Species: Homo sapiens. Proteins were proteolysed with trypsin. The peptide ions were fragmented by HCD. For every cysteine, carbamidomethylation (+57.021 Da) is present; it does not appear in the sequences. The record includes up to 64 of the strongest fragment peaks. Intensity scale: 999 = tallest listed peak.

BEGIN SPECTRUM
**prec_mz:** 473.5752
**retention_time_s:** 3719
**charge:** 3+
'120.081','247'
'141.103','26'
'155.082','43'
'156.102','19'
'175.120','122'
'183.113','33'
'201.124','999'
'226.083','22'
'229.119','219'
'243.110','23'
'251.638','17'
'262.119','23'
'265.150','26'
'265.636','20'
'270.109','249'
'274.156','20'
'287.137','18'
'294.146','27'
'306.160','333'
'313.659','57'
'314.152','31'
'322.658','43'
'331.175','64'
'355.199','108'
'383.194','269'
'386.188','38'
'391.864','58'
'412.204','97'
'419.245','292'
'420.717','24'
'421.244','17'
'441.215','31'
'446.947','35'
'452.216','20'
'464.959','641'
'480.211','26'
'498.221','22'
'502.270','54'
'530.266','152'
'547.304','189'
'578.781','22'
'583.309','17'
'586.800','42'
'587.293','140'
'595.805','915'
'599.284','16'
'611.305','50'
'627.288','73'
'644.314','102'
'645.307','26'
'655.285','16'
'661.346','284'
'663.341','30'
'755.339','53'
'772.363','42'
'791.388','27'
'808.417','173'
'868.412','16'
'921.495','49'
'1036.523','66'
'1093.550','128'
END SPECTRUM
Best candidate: DLPGDLFNQLMR [0.99]
Chemical formula: C62H99N17O19S; Error: +1.0 ppm; Cleavages seen: 10 of 11; From protein: Trafficking protein particle complex subunit 13 (TRAPPC13, A5PLN9); Species: Homo sapiens; Observed mass: 1417.704 Da; Order not fixed by the main ion series: D1-L2
Ion assignments:
175.12 → y1
306.16 → y2
419.25 → y3
547.30 → y4
274.16 → y4++
661.35 → y5
331.18 → y5++
808.42 → y6
921.50 → y7
1036.52 → y8
1093.55 → y9
595.81 → y10++
229.12 → b2
383.19 → b4
498.22 → b5
611.31 → b6
644.31 → y5-NH3
791.39 → y6-NH3
586.80 → y10-H2O++
587.29 → y10-NH3++
480.21 → b5-H2O
201.12 → a2
355.20 → a4
583.31 → a6
155.08 → int PG
243.11 → int NQ
262.12 → int FN
270.11 → int PGD
530.27 → int PGDLF
120.08 → imm. F